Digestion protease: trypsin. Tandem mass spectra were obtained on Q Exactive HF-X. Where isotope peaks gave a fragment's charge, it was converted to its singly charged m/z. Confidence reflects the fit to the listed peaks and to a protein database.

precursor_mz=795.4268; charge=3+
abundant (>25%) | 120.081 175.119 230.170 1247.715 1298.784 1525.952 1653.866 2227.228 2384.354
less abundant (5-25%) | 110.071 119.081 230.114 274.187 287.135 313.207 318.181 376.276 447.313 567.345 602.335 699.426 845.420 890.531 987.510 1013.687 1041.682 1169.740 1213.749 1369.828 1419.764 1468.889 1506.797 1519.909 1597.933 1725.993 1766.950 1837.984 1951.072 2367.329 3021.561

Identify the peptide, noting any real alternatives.
TQGFLALFSGDTGEIK(tmt)SEVR (secure, 99%)

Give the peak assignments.
120.081 = F immonium, 175.119 = y1, 230.114 = b2, 230.170 = cleaved tag, 274.187 = y2, 287.135 = b3, 318.181 = internal GFL, 1247.715 = y9, 1419.764 = y11, 1506.797 = y12, 1653.866 = y13, 1766.950 = y14, 1837.984 = y15, 1951.072 = y16

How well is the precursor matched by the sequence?
The error is 0.0 ppm relative to the theoretical m/z of 795.4268.